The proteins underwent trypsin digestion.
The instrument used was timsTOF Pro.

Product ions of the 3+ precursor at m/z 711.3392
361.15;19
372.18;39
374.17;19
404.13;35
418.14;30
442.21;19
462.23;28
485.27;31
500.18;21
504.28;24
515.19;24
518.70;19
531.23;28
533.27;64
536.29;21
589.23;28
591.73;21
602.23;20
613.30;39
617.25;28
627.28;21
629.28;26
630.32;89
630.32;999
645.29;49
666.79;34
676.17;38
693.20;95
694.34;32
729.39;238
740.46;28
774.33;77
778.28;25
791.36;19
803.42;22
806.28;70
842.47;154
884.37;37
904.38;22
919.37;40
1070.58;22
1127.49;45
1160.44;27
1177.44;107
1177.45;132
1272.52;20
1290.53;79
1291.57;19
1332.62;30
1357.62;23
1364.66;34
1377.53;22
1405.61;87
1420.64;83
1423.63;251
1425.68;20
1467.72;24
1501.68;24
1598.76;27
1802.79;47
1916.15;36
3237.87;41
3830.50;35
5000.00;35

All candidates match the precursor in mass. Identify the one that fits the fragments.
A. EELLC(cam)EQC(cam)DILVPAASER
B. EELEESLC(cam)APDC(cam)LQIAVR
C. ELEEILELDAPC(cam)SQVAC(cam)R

(A)

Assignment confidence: 99%
Interpreted peaks: [(372.18, "b3"), (374.17, "y3-NH3"), (404.13, "int(QC(cam)D)"), (418.14, "int(C(cam)EQ)"), (462.23, "y4"), (533.27, "y5"), (613.30, "y6-NH3"), (627.28, "b5-H2O"), (630.32, "y6"), (645.29, "b5"), (729.39, "y7"), (774.33, "b6"), (842.47, "y8"), (1070.58, "y10"), (1177.45, "b9"), (1272.52, "b10-H2O"), (1290.53, "b10")]